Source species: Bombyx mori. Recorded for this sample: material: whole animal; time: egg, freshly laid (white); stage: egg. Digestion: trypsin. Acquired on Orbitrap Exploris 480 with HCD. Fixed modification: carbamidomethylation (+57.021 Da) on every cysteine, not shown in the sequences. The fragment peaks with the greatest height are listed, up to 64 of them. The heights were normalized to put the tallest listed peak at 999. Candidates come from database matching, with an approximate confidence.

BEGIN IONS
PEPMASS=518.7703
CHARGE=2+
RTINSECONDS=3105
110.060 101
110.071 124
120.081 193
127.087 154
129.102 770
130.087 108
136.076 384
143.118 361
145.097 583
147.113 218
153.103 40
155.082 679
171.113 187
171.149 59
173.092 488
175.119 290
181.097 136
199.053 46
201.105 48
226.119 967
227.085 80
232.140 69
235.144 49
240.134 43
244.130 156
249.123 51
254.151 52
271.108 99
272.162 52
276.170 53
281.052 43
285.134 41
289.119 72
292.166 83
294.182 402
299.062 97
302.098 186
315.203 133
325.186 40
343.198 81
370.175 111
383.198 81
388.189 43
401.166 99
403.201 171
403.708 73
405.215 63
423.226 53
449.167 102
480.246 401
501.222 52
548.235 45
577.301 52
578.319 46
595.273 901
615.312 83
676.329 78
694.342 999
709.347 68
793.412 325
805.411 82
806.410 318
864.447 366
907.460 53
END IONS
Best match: ATAVVN(+0.98)GEFK
Posterior probability: 99%
Modified residues: deamidation on N6 | Error: +2.3 ppm | Matched intensity: 73% | Cleavages seen: 8 of 9 | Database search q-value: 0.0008 | Taxon: Bombyx mori | Measured neutral mass: 1035.526 Da
Ion assignments: 120.081: Imm-F, 129.102: y1-H2O, 130.087: y1-NH3, 143.118: AV-CO internal, 145.097: a2, 147.113: y1, 155.082: b2-H2O, 171.113: AV internal, 173.092: b2, 226.119: b3-H2O, 244.130: b3, 254.151: TAV-H2O internal, 272.162: TAV internal, 276.170: y2-H2O, 294.182: y2, 302.098: N(+0.98)GE internal, 315.203: a4, 325.186: b4-H2O, 343.198: b4, 401.166: VN(+0.98)GE internal, 405.215: y3-H2O, 423.226: y3, 449.167: N(+0.98)GEF internal, 480.246: y4, 595.273: y5, 676.329: y6-H2O, 694.342: y6, 793.412: y7, 864.447: y8